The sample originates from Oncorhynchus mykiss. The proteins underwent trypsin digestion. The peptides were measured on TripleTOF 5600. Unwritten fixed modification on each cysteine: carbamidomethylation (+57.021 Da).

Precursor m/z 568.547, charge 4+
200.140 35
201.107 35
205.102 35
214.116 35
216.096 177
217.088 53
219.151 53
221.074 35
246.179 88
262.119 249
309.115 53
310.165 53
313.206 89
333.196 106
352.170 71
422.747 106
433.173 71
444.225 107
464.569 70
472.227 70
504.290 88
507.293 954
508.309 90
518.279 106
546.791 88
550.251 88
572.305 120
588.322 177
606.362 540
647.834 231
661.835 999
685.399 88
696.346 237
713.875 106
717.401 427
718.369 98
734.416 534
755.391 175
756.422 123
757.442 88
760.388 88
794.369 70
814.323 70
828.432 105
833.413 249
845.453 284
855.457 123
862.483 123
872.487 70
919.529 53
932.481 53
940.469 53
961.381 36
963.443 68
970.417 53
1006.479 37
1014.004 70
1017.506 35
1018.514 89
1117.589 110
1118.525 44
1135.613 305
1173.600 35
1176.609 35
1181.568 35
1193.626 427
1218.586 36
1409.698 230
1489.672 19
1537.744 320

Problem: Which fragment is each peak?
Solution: {"y2 +VK": 246.179, "y5 +GGF": 507.293, "y6 +V": 606.362, "y7 +Q": 734.416, "y8 +Q": 862.483, "b2 +RR": 313.206, "b6": 872.487, "b7++ +Y": 518.279, "b9 +TG": 1193.626, "b10++ +E": 661.835, "b11 +S": 1409.698, "b12 +Q": 1537.744, "b13++ +Q": 833.413, "y7-NH3": 717.401, "y8-NH3": 845.453, "y9-NH3": 932.481, "b6-NH3": 855.457, "b7-NH3": 1018.514, "b9-NH3": 1176.609, "b11-H2O++": 696.346, "b12-H2O++": 760.388, "SQ internal": 216.096, "GGF internal": 262.119}

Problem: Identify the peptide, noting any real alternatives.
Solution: RRPWLYYTGESQQVGGFVK
Est. probability: 99%